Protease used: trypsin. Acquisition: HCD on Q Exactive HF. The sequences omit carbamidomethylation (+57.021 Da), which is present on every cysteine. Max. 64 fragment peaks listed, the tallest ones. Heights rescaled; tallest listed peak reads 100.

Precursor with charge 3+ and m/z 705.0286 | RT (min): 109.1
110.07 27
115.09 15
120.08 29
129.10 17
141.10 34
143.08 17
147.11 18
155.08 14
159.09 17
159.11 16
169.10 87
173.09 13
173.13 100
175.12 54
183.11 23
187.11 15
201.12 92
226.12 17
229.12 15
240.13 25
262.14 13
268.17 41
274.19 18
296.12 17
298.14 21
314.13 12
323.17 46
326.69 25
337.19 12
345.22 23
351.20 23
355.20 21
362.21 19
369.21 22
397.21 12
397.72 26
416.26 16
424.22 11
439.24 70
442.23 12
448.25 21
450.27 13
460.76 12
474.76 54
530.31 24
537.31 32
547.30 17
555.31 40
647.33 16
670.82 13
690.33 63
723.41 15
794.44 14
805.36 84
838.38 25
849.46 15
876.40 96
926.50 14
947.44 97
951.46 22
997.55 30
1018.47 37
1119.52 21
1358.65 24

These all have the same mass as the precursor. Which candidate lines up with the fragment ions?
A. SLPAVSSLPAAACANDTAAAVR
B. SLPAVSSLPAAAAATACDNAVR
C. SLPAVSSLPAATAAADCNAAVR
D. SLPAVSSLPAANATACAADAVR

Select C (SLPAVSSLPAATAAADCNAAVR). Series b and y, matched ions: 9 for A, 9 for B, 15 for C and 8 for D.

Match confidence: 99%
Peak assignments:
175.12: y1
274.19: y2
345.22: y3
416.26: y4
530.31: y5
690.33: y6
805.36: y7
876.40: y8
947.44: y9
1018.47: y10
1119.52: y11
1358.65: y14
201.12: b2
369.21: b4
555.31: b6
670.82: y14-H2O(2+)
183.11: b2-H2O
351.20: b4-H2O
450.27: b5-H2O
537.31: b6-H2O
173.13: a2
115.09: int AA-CO
141.10: int PA-CO
143.08: int AA
155.08: int AT-H2O
159.11: int VS-CO
169.10: int PA
173.09: int AT
187.11: int VS
240.13: int PAA
268.17: int PAV
355.20: int PAVS
442.23: int PAVSS